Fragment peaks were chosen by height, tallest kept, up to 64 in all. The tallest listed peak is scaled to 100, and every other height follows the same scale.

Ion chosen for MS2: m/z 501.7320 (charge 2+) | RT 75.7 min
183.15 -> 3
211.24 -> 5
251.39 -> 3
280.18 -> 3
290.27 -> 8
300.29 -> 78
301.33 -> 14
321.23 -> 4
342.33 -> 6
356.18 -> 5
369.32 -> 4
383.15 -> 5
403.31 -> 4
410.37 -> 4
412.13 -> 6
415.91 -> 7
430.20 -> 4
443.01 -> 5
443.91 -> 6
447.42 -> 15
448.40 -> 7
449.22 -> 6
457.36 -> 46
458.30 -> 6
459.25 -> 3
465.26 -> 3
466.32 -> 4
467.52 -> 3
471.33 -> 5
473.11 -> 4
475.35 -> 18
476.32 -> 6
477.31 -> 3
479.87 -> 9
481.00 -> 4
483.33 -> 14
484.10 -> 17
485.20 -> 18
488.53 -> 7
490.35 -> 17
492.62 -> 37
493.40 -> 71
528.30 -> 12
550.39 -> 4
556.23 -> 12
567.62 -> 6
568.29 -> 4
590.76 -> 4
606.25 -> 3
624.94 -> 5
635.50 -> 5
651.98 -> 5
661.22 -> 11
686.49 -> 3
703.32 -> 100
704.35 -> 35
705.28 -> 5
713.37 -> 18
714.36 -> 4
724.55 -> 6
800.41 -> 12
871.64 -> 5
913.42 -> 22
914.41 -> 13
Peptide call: DYYNFPLA (0.98)
Error: -0.0 ppm
Cleavages seen: 4 of 7
Source protein: Androgen receptor (AR, P10275)
Residues: 363-370
Termini: one end was not made by the enzyme
Assigned peaks: 300.29: y3; 447.42: y4; 556.23: b4; 703.32: b5; 800.41: b6; 913.42: b7; 528.30: a4; 492.62: p-H2O²⁺; 704.35: b5+i; 914.41: b7+i

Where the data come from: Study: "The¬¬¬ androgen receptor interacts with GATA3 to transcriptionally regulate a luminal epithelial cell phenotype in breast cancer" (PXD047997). Source species: Homo sapiens. The sample: material: breast cancer cell line chromatin; extract: chromatin immunoprecipitation (RIME). The proteins underwent trypsin digestion. MS instrument: LTQ Orbitrap Velos | fragmentation: CID. Fragment masses are of low resolution, good to about 0.5 m/z.